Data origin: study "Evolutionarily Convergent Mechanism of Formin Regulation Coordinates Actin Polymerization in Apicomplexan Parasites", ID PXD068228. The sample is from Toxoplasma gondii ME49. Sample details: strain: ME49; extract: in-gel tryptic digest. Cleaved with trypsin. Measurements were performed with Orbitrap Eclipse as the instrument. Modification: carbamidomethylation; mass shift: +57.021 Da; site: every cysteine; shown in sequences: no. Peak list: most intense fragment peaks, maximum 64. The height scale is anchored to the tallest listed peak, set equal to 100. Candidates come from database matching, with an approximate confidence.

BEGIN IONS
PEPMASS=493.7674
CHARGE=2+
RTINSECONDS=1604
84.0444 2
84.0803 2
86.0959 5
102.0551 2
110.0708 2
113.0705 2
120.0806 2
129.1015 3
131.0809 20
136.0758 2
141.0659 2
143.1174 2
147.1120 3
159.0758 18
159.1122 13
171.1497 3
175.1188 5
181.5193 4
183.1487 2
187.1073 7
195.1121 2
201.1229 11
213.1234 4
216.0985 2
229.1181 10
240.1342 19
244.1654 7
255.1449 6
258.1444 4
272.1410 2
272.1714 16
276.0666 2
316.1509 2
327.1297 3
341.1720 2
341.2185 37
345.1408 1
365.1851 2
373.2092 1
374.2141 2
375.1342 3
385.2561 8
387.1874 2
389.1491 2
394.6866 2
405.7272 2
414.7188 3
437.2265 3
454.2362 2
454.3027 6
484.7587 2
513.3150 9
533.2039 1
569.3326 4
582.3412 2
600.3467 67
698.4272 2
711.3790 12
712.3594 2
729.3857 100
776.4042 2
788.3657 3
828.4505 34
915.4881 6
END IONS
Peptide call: ASVESQLPR
Conf.: 0.99
PTMs: none; Monoisotopic mass: 985.5193 Da; Precursor mass error: +1.0 ppm; Bonds covered: 8 of 8; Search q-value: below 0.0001; Protein: Dense granule protein 7 (GRA7, O00933); Residues: 76-84
Assignments:
- 175.1188: y1
- 272.1714: y2
- 385.2561: y3
- 513.3150: y4
- 600.3467: y5
- 729.3857: y6
- 828.4505: y7
- 915.4881: y8
- 159.0758: b2
- 258.1444: b3
- 387.1874: b4
- 255.1449: y2-NH3
- 582.3412: y5-H2O
- 711.3790: y6-H2O
- 712.3594: y6-NH3
- 405.7272: y7-H2O++
- 141.0659: b2-H2O
- 240.1342: b3-H2O
- 131.0809: a2
- 484.7587: precursor-H2O++
- 159.1122: int(SV-CO)
- 187.1073: int(SV)
- 201.1229: int(VE-CO)
- 216.0985: int(SQ)
- 229.1181: int(VE)
- 316.1509: int(SVE)
- 327.1297: int(ESQ-H2O)
- 345.1408: int(ESQ)
- 84.0444: immonium E-H2O
- 86.0959: immonium L/I
- 102.0551: immonium E
Likely co-fragmented peptide: SAVCDIPPK (2+, m/z 493.75): y1 147.1120, y2 244.1654, y3 341.2185, y4 454.3027, b5 533.2039, y5 569.3326